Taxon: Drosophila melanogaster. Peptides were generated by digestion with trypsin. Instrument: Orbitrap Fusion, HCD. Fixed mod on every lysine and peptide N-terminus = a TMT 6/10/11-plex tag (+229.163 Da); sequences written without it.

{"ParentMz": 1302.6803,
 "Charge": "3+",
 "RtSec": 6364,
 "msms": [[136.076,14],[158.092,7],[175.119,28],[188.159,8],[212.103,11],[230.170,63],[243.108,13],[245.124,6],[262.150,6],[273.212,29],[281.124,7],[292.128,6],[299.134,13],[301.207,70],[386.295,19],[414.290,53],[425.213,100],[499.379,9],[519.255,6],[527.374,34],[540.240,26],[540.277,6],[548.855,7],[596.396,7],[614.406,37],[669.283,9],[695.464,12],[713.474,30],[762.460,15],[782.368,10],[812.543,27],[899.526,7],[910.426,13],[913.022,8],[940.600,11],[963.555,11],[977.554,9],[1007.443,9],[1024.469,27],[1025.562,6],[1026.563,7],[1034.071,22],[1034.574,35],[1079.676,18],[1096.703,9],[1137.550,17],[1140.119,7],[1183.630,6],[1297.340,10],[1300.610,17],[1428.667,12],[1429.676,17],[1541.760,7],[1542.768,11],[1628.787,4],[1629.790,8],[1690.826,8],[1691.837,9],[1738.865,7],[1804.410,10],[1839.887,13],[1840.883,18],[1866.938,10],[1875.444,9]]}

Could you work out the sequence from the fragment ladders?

The 3+ precursor at m/z 1302.6803 corresponds to a neutral mass of 3905.019 Da.

y series, read from the C-terminus, starting from water plus a proton (19.018):
y1 175.119: +156.101 = R
y2 262.150: +87.031 = S
y3 425.213: +163.063 = Y
y4 540.240: +115.027 = D
y5 669.283: +129.043 = E
y6 782.368: +113.085 = L/I
y7 910.426: +128.058 = Q
y8 1024.469: +114.043 = N
y9 1137.550: +113.081 = L/I
y10 1300.610: +163.060 = Y
y11 1428.667: +128.057 = Q
y12 1541.760: +113.093 = L/I
y13 1628.787: +87.027 = S
y15 1839.887: +211.100 = perhaps N + P (order unknown)
Difference between MH+ and the last y ion: 2066.14 = an unresolved gap

b ions read from the N-terminal end; the starting point is a proton (1.007):
b1 301.207: +300.200 = A with the terminal +229.16
b2 414.290: +113.083 = L/I
b3 527.374: +113.084 = L/I
b4 614.406: +87.032 = S
b5 713.474: +99.068 = V
b6 812.543: +99.069 = V
b7 940.600: +128.057 = Q
b8 1096.703: +156.103 = R

Across the two ladders, b 1096.703 to the complement of y 1839.887: 970.44 = an unresolved gap

Putting the steps together: ALLSVVQR[970.44 Da][211.100 Da]SLQYLNQLEDYSR. This is not a full sequence. Any L could be I.

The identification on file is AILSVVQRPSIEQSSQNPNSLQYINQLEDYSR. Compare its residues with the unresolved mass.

970.44 Da is PSIEQSSQN, whose residues add up to 970.436.
211.100 Da is PN, whose residues add up to 211.096.
Its calculated mass is 3905.012 Da, and the precursor gives 3905.019.

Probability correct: 99%
Labelled peaks: 175.12 = y1 | 262.15 = y2 | 425.21 = y3 | 540.24 = y4 | 669.28 = y5 | 782.37 = y6 | 910.43 = y7 | 1024.47 = y8 | 1137.55 = y9 | 1300.61 = y10 | 1428.67 = y11 | 1541.76 = y12 | 1628.79 = y13 | 1839.89 = y15 | 301.21 = b1 | 414.29 = b2 | 527.37 = b3 | 614.41 = b4 | 713.47 = b5 | 812.54 = b6 | 940.60 = b7 | 1096.70 = b8 | 548.86 = b8^2 | 913.02 = b15^2 | 1034.07 = b17^2 | 158.09 = y1-NH3 | 245.12 = y2-NH3 | 1007.44 = y8-NH3 | 596.40 = b4-H2O | 695.46 = b5-H2O | 1079.68 = b8-NH3 | 1025.56 = b17-NH3^2 | 273.21 = a1 | 386.30 = a2 | 499.38 = a3 | 212.10 = internal-NP | 243.11 = internal-QN | 281.12 = internal-PNS-H2O | 292.13 = internal-QY | 299.13 = internal-PNS | 519.26 = internal-QYIN | 540.28 = internal-PNSLQ | 136.08 = Imm-Y | 230.17 = cleaved tag | 1034.57 = b17^2 M+1 | 1429.68 = y11 M+1 | 1542.77 = y12 M+1 | 1840.88 = y15 M+1